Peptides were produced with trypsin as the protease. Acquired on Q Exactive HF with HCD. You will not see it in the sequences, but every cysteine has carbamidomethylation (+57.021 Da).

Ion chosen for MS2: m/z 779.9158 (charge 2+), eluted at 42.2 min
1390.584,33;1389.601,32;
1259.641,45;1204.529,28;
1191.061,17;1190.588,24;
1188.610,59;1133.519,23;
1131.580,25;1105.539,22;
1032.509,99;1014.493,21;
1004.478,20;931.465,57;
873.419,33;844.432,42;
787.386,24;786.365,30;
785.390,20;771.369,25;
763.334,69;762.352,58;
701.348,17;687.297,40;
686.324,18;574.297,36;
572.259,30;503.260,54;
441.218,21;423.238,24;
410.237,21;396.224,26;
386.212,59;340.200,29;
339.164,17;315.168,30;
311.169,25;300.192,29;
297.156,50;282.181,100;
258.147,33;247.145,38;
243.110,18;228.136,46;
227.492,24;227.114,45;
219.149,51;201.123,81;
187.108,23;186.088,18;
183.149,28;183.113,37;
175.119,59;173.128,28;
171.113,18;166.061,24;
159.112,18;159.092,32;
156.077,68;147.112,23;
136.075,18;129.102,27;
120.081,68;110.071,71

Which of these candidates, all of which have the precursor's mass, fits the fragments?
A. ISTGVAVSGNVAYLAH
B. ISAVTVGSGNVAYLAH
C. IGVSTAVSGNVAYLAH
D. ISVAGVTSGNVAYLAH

Final answer: D, ISVAGVTSGNVAYLAH. Matched ions (b and y): 8 for A, 9 for B, 8 for C and 13 for D.

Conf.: 0.99
Labelled peaks:
Imm-H 110.07
Imm-Y 136.08
y1+ 156.08
internal SV-CO 159.11
internal VA 171.11
a2+ 173.13
b2-H2O+ 183.11
internal SV 187.11
b2+ 201.12
y2+ 227.11
internal VAG 228.14
internal SVA 258.15
b3-H2O+ 282.18
b3+ 300.19
internal SVAG 315.17
y3+ 340.20
b5-H2O+ 410.24
y4+ 503.26
y5+ 574.30
y8+ 844.43
y9+ 931.47
y10-H2O+ 1014.49
y10+ 1032.51
y11+ 1131.58
y12+ 1188.61
y13+ 1259.64